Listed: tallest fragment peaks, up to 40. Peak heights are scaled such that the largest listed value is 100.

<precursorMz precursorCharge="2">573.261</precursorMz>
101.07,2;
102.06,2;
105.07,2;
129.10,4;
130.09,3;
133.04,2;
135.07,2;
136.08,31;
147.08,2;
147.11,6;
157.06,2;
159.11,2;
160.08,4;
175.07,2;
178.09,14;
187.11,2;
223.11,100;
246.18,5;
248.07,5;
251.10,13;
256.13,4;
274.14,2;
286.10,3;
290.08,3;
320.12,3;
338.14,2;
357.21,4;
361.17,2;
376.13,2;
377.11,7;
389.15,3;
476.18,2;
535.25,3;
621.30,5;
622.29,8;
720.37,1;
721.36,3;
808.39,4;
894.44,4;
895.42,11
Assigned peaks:
  147.11 y1
  246.18 y2
  535.25 y4
  622.29 y5
  721.36 y6
  808.39 y7
  895.42 y8
  251.10 b2
  338.14 b3
  129.10 y1-H2O
  130.09 y1-NH3
  357.21 y3-H2O
  320.12 b3-H2O
  223.11 a2
  147.08 SS-CO internal
  157.06 SS-H2O internal
  159.11 SV-CO internal
  175.07 SS internal
  187.11 SV internal
  248.07 SC(+57.02) internal
  256.13 SSV-H2O internal
  274.14 SSV internal
  290.08 C(+57.02)Q(+0.98) internal
  361.17 SSVS internal
  377.11 SC(+57.02)Q(+0.98) internal
  389.15 C(+57.02)Q(+0.98)V internal
  476.18 VSC(+57.02)Q(+0.98) internal
  133.04 immonium C(cam)
  136.08 immonium Y
Hits:
1) SYSSVSC(+57.02)Q(+0.98)VK, probability 98%
Modified residues: carbamidomethylation on C7 and deamidation on Q8
Elemental formula: C47H76N12O19S
Theoretical neutral mass: 1144.5070 Da
Intensity explained: 86%
Backbone bonds with an ion: 7 of 9
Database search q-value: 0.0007
Observed mass: 1144.507 Da
Order taken from the database: S1-Y2, C7-Q8

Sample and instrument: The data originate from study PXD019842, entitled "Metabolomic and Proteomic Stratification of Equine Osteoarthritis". This one is from Equus caballus. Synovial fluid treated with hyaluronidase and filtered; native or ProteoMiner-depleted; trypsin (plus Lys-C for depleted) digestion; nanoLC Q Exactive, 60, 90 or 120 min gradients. Recorded for this sample: material: synovial fluid; extract: native (no depletion). Digestion of the proteins employed trypsin. Acquisition instrument: Q Exactive.